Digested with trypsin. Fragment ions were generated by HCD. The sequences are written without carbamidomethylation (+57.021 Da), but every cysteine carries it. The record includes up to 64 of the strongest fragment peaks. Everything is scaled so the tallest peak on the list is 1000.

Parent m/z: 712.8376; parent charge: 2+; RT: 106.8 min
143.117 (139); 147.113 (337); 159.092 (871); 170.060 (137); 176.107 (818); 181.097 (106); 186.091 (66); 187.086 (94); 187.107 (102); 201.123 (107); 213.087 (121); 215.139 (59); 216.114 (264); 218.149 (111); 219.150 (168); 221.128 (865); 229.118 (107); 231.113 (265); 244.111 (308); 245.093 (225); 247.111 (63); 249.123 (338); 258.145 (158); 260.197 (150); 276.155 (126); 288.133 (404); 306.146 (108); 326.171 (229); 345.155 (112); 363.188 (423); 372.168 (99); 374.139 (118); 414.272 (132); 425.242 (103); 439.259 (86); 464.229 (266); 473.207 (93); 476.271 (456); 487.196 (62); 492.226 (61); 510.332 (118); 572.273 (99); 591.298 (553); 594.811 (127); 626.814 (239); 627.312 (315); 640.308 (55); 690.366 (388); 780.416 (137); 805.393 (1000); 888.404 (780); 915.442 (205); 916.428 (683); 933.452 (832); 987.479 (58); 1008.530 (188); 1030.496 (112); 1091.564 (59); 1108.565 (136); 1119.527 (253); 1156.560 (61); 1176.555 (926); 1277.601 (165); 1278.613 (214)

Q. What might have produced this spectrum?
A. FTGWQDVDLSEK [99%]

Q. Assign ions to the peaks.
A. y1 147.113 | y2 276.155 | y3 363.188 | y4 476.271 | y5 591.298 | y6 690.366 | y7 805.393 | y8 933.452 | y9 1119.527 | y10 1176.555 | y11 1277.601 | b2 249.123 | b3 306.146 | b4 492.226 | y2-H2O 258.145 | y8-H2O 915.442 | y8-NH3 916.428 | b2-H2O 231.113 | b3-H2O 288.133 | a2 221.128 | a4 464.229 | LS internal 201.123 | DL internal 229.118 | TGW internal 345.155 | GWQ internal 372.168 | GWQD internal 487.196 | immonium W 159.092 | y11 iso1 1278.613